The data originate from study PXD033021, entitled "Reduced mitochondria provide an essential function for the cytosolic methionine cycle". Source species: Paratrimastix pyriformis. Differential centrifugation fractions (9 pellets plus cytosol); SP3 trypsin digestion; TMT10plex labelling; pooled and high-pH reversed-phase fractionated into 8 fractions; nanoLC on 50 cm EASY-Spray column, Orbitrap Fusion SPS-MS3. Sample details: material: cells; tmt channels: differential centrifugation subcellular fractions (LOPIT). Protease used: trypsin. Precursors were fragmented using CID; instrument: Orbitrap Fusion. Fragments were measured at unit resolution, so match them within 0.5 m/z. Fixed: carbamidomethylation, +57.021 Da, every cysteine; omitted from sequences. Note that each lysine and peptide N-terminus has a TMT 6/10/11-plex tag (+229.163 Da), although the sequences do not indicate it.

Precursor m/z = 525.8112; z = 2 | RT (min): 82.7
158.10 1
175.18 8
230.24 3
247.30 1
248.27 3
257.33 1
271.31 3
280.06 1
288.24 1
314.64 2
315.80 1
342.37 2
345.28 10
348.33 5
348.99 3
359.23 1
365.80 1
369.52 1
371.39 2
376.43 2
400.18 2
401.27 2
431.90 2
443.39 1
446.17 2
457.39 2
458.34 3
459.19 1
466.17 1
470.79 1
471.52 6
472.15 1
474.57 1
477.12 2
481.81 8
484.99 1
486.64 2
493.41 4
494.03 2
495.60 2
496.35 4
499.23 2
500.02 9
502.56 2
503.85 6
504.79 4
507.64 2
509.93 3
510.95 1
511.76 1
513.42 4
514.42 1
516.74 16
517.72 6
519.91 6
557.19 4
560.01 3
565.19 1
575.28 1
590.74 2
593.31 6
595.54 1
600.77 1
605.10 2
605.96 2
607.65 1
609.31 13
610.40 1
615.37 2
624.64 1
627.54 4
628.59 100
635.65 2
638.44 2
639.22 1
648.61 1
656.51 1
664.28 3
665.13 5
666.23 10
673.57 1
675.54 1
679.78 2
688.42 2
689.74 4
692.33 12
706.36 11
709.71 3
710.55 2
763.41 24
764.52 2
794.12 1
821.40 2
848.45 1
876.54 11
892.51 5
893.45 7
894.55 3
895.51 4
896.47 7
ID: DTFVALR (prob. 99%)
Modified residues: only the fixed ones; Elemental formula: C45[13C]4H80N11[15N]O13; Cleavages seen: 6 of 6; Organism: Paratrimastix pyriformis; Order not shown by the fragments: none
Fragment assignments: 175.18 y1, 345.28 b1, 446.17 b2, 458.34 y4, 516.74 p-H2O²⁺, 593.31 b3, 692.33 b4, 706.36 y6, 763.41 b5, 764.52 b5 13C, 876.54 b6